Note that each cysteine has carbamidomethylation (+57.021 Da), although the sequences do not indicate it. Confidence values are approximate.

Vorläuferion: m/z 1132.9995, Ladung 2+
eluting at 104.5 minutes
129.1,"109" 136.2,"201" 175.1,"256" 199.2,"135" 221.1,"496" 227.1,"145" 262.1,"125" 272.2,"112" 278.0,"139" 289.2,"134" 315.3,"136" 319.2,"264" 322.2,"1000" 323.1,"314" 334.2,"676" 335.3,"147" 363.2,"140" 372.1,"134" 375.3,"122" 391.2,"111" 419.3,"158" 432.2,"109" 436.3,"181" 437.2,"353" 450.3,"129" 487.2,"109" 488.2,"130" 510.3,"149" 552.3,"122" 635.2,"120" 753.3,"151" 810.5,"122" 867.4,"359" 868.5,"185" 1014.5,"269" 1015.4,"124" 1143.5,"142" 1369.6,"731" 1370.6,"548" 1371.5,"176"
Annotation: 322.2 y2 | 1369.6 y13 | 334.2 b3 | 1370.6 y13 isotope | 221.1 b2 | 867.4 y9 | 437.2 y3 | 1014.5 y10 | 175.1 y1 | 419.3 a4 | 753.3 y7 | 1143.5 y11 | 1015.4 y10 isotope | 552.3 y4 | 810.5 y8 | 487.2 b5-NH3
Call: YGLIGFNMPEEFGGGGSDDFR, 99%
Mods: none
Molecular formula: C101H141N25O33S
Theoretical neutral mass: 2263.9844 Da
Precursor mass error: +0.0 ppm
Bond coverage: 12 of 20
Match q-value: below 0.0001
From protein: Acyl-[acyl-carrier-protein] dehydrogenase MbtN (MSMEI_5062, I7GDP0)

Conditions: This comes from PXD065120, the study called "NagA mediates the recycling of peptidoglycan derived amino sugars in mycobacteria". The sample is from Mycolicibacterium smegmatis. Proteolysis was carried out with trypsin. The instrument was Orbitrap Fusion. Fragment masses are of low resolution, good to about 0.5 m/z.